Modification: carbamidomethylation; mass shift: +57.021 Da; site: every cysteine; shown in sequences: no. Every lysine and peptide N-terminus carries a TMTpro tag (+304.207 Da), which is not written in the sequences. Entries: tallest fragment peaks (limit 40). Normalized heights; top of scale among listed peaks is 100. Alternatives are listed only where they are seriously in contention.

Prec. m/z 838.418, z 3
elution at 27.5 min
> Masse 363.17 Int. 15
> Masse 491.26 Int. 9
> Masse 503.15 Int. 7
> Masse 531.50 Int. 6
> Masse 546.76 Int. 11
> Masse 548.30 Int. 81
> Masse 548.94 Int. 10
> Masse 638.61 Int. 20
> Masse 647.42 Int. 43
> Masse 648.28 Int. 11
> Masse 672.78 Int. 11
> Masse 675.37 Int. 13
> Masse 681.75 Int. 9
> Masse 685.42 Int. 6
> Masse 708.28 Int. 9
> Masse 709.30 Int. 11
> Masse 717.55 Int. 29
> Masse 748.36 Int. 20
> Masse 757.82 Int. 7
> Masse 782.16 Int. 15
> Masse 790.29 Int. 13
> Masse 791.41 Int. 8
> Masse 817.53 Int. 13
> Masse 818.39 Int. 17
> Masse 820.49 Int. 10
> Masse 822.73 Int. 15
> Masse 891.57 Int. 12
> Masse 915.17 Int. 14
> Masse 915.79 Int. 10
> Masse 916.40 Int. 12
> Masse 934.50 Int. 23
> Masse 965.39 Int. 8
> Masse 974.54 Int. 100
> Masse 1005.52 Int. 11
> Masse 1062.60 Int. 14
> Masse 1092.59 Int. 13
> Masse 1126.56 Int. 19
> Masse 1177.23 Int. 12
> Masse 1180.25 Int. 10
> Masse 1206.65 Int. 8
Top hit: GALETDNSNSSAQVSTVGQTSR (prob. 0.99)
Calculated monoisotopic mass: 2512.2326 Da
Explained intensity: 69%
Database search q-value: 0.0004
Source protein: Trinucleotide repeat-containing gene 6B protein (TNRC6B, Q9UPQ9)
Annotated peaks: [(363.17, "y3"), (491.26, "y4"), (503.15, "b7(2+)"), (548.30, "y5"), (647.42, "y6"), (648.28, "y6 13C"), (675.37, "b4"), (717.55, "b12-18(2+)"), (748.36, "y7"), (790.29, "b13(2+)"), (817.53, "y8-18"), (818.39, "y8-17"), (891.57, "b6"), (934.50, "y9"), (974.54, "b17-18(2+)"), (1005.52, "b7"), (1062.60, "y10"), (1092.59, "b8"), (1126.56, "b20(2+)"), (1206.65, "b9")]

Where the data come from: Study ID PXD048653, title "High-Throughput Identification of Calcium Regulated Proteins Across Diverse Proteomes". Sample source (organism): Homo sapiens. Sample conditions: strain: HEK293T; material: cell lysate, soluble fraction after heating; treatment: thermal gradient 42-62 °C (PISA); fraction: 3. Proteins were proteolysed with trypsin. For these measurements the instrument was Orbitrap Eclipse and fragmentation was done by CID. Fragment masses are of low resolution, good to about 0.5 m/z.